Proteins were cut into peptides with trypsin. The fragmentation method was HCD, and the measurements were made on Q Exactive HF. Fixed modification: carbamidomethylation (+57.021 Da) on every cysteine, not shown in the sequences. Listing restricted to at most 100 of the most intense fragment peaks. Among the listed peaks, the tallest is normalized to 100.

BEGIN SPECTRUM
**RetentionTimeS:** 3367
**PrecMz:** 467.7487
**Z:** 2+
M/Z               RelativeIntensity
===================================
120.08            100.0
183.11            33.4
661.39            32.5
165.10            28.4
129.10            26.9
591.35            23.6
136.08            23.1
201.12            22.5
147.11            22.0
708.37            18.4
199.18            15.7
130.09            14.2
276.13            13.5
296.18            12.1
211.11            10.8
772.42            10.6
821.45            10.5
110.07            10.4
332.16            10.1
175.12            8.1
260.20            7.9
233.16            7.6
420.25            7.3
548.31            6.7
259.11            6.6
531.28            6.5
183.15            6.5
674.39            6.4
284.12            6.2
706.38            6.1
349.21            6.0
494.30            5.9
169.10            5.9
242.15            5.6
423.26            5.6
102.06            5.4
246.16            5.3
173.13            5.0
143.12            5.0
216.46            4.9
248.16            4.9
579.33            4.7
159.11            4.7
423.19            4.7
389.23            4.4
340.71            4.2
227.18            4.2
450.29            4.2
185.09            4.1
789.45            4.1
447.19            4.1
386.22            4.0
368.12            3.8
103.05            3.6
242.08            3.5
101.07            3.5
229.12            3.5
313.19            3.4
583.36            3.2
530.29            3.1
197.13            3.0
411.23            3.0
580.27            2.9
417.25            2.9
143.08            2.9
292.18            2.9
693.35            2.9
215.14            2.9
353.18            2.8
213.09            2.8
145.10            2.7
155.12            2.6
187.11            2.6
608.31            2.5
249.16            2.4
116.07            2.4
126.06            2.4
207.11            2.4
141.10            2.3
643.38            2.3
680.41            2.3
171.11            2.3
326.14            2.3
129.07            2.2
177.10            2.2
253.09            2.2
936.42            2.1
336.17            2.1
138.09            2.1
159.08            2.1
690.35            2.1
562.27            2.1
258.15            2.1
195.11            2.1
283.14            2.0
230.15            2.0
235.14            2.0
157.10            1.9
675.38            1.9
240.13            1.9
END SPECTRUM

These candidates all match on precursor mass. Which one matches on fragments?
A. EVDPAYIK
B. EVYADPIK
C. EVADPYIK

Best fit: A
Matched ions (b and y): 8 for A, 4 for B and 5 for C.

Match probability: 99%
Annotation: a1 = 102.06 | y1-H2O = 129.10 | y1-NH3 = 130.09 | imm. Y = 136.08 | y1 = 147.11 | a2 = 201.12 | b2-H2O = 211.11 | b2 = 229.12 | y2 = 260.20 | internal DPA = 284.12 | y5²⁺ = 296.18 | b3-H2O = 326.14 | internal PAY = 332.16 | b4-H2O = 423.19 | y3 = 423.26 | internal DPAY = 447.19 | y4 = 494.30 | y5 = 591.35 | y6 = 706.38